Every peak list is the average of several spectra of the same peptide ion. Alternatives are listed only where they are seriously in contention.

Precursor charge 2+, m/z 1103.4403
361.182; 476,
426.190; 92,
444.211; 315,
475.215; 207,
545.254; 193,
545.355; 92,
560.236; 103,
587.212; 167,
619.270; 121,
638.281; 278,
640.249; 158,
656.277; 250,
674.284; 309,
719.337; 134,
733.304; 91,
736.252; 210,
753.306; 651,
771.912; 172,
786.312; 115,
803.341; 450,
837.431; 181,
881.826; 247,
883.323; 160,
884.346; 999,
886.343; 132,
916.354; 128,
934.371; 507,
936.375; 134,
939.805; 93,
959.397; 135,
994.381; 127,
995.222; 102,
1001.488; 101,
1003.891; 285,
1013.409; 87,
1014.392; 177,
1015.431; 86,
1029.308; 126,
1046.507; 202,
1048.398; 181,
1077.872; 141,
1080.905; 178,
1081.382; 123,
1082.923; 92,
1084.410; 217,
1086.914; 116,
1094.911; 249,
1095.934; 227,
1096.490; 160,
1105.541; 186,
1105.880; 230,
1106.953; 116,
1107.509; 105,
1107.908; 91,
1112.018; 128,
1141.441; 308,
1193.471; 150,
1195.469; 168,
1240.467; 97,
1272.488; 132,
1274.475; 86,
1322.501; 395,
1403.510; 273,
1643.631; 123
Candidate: NSEITEEMMQEMDYNADR, probability 99%
Modified residues: none; Elemental formula: C87H136N24O37S3; Calculated monoisotopic mass: 2204.8660 Da; Matched intensity: 56%
Assignments: y3 = 361.182 | b4-H2O = 426.190 | b4 = 444.211 | y4 = 475.215 | b5 = 545.254 | y5 = 638.281 | b6-H2O = 656.277 | b6 = 674.284 | y6 = 753.306 | b7-NH3 = 786.312 | b7 = 803.341 | y14^2+ = 881.826 | y7 = 884.346 | b8-H2O = 916.354 | b8 = 934.371 | y16-NH3^2+ = 994.381 | y8 = 1013.409 | b9-NH3 = 1048.398 | p-NH3^2+ = 1094.911 | y9 = 1141.441 | b10 = 1193.471 | y10 = 1272.488 | b11 = 1322.501 | y11 = 1403.510 | y13-H2O = 1643.631

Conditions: Sample from Zea mays. Fragmentation type: CID.